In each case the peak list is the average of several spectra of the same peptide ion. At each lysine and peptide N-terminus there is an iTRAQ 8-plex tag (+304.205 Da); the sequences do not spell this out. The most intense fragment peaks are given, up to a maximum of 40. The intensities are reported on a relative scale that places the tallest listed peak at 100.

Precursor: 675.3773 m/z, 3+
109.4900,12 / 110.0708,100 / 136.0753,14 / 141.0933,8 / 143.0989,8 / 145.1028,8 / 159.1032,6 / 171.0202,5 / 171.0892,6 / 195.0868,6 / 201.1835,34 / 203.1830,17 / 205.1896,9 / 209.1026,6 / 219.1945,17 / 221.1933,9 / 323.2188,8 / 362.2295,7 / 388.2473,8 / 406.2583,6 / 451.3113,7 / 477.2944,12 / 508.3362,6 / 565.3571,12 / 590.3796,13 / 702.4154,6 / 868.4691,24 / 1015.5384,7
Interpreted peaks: 451.3113 -> y1 +K, 508.3362 -> y2 +G, 565.3571 -> y3 +G, 702.4154 -> y4 +H, 406.2583 -> b1 +T, 477.2944 -> b2 +A, 590.3796 -> b3 +L, 868.4691 -> b5 +YD, 1015.5384 -> b6 +F, 195.0868 -> HG internal, 209.1026 -> AH internal, 110.0708 -> imm(H), 136.0753 -> imm(Y)
Rank 1: TALYDFHVAHGGK
Posterior probability: 99%
Calculated monoisotopic mass: 2023.1101 Da
Explained intensity: 57%
Source protein: Aminomethyltransferase, mitochondrial (GDCST, O65396)
Taxon: Arabidopsis thaliana
Residues the ladder does not order: Y4-D5, H7-A9

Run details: The sample derives from Arabidopsis thaliana. Precursor fragmentation: HCD.